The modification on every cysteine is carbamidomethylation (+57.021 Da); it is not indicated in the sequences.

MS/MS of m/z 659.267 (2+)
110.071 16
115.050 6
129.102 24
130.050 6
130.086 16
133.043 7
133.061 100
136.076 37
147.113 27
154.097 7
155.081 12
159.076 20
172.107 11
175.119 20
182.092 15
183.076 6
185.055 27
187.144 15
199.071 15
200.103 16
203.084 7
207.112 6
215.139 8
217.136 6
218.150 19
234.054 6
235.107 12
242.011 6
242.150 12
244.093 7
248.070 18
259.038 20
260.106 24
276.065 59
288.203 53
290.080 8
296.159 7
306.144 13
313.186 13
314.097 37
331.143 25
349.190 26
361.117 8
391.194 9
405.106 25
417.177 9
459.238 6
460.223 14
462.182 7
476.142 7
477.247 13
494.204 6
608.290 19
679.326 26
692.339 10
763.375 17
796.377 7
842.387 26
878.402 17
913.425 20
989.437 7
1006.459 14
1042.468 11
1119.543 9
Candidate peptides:
- DCEAYAMQMAK, 99%
PTMs: only the fixed ones | Theoretical neutral mass: 1316.5199 Da | Share of listed intensity explained: 42% | Cleavages seen: 9 of 10 | Neutral mass: 1316.519 Da
Peak assignments: 129.102 is y1-18, 130.086 is y1-17, 133.043 is immonium C(cam), 136.076 is immonium Y, 147.113 is y1, 218.150 is y2, 248.070 is a2, 276.065 is b2, 306.144 is internal-AYA, 331.143 is internal-AMQ, 349.190 is y3, 361.117 is internal-CEA, 405.106 is b3, 459.238 is y4-18, 460.223 is y4-17, 462.182 is internal-AMQM, 476.142 is b4, 477.247 is y4, 494.204 is internal-YAMQ, 608.290 is y5, 679.326 is y6, 842.387 is y7, 913.425 is y8, 1042.468 is y9

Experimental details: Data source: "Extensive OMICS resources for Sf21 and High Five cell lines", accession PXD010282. The study covers Spodoptera frugiperda and Trichoplusia ni. Experimental condition: strain: Sf21; material: cells; extract: tryptic peptides, high pH reversed-phase prefractionated; method: MaxQuant Andromeda peak list, HCD FTMS. Digested with trypsin. Fragments with a clear isotope pattern were recalculated as singly charged ions.